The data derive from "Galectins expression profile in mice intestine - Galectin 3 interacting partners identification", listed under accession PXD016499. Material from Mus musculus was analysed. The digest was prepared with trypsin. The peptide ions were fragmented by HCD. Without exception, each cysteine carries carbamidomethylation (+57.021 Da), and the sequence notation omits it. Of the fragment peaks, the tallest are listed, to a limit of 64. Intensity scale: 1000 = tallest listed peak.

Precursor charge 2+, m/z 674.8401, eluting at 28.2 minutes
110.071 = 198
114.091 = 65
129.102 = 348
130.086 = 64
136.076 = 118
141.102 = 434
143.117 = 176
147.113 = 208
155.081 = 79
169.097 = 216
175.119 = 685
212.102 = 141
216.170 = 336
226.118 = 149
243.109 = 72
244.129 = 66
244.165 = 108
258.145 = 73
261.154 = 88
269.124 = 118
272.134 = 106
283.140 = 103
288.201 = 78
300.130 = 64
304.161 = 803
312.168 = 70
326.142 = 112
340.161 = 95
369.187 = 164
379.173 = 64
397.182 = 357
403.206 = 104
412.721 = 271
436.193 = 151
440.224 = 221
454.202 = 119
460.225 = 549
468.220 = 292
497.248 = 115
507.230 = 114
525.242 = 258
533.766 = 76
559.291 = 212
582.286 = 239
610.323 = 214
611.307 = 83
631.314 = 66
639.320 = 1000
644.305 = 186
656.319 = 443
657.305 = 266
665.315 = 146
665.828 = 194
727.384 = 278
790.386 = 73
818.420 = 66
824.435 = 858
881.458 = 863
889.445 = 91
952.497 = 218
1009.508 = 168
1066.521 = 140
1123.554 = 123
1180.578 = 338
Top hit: APGGGGAGPPAVGGGGGR
Match probability: 0.99
Modifications: none | Precursor error: +1.0 ppm | Backbone bonds with an ion: 13 of 17 | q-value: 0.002 | From protein: Oxysterol-binding protein 1 (Osbp, Q3B7Z2) | Protein's organism: Mus musculus | Peptide ends: one end was not made by the enzyme | Residues whose order the peaks leave open: P10-A11
Marked peaks: y17^2 639.32; y11 881.46; y10 824.44; y1 175.12; y6 460.23; a2 141.10; b6 397.18; y16 1180.58; b7 468.22; y9 727.38; y10^2 412.72; b8 525.24; y16-17^2 582.29; a7 440.22; y12 952.50; b2 169.10; y7 559.29; prec-18^2 665.83; y13 1009.51; a6 369.19; b3 226.12; PGG internal 212.10; y15 1123.55; PGGG internal 269.12; a8 497.25; b8-18 507.23; y3-17 272.13; y5 403.21; b4 283.14; b5 340.16; b12 889.45; PG internal 155.08; y14^2 533.77; b11 790.39; GGGA internal 243.11; a5 312.17; b6-18 379.17